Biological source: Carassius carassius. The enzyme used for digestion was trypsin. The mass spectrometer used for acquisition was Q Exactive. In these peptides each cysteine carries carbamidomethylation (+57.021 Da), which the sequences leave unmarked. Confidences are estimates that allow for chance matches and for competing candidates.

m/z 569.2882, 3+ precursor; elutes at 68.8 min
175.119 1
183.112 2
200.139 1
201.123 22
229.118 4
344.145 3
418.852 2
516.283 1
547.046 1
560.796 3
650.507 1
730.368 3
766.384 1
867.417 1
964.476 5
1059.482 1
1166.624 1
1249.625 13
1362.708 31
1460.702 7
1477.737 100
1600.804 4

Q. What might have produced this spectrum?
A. N[Deamidated]LDIERPSYTNLNR
Match confidence: very likely

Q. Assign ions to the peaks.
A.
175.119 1 y1
183.112 2 unknown
200.139 1 unknown
201.123 22 a2
229.118 4 b2
344.145 3 b3
418.852 2 unknown
516.283 1 y4
547.046 1 unknown
560.796 3 y9^2
650.507 1 unknown
730.368 3 y12-H2O^2
766.384 1 unknown
867.417 1 unknown
964.476 5 y8
1059.482 1 unknown
1166.624 1 unknown
1249.625 13 y10
1362.708 31 y11
1460.702 7 y12-NH3
1477.737 100 y12
1600.804 4 unknown

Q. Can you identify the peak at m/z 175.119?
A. m/z 175.119 is assigned as y1, that is, the last residue (R), charge 1+.

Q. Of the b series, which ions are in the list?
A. b2 and b3.

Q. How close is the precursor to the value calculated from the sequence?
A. The deviation from the calculated m/z of 569.2883 is -0.2 ppm.

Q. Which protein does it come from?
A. Tubulin alpha chain (LOC113072092, A0A6P6MWI8, Carassius auratus), residues 217 to 230 (shared; other genes: 6).